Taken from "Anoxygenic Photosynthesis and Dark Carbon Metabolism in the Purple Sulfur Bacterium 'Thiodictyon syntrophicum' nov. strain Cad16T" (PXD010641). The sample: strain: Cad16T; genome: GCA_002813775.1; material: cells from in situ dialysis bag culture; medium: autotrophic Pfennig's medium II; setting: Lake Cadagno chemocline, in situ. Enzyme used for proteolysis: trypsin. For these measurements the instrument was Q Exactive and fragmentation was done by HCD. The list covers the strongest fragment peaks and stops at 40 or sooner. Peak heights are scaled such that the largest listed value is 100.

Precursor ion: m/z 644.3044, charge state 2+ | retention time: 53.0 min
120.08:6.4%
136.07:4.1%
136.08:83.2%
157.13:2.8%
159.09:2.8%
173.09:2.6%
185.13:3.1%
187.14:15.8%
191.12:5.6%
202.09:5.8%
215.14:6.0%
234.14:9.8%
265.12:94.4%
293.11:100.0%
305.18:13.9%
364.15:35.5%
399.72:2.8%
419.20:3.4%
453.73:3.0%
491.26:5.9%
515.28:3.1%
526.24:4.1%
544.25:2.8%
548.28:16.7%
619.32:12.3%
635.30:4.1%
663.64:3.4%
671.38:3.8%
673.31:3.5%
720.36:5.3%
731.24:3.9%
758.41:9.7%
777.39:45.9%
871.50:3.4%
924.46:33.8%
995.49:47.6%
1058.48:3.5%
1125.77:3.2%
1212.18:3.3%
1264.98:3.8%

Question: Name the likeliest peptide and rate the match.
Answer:
#1 YEAFGTAGWASK	confident

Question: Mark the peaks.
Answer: {"120.08": "immonium F", "136.08": "immonium Y", "159.09": "immonium W", "173.09": "int(TA)", "234.14": "y2", "265.12": "a2", "293.11": "b2", "305.18": "y3", "364.15": "b3", "453.73": "y9-H2O^2", "491.26": "y4", "548.28": "y5", "619.32": "y6", "635.30": "precursor-H2O^2", "720.36": "y7", "777.39": "y8", "924.46": "y9", "995.49": "y10"}

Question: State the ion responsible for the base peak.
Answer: The peak at m/z 293.11 is assigned to b2, which represents the first 2 residues (YE), charge 1+.

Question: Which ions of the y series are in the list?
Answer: y2, y3, y4, y5, y6, y7, y8, y9 and y10.

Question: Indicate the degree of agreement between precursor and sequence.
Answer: m/z (calc) = 644.3039; error = +0.8 ppm.

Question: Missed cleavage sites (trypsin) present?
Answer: Missed cleavages: none.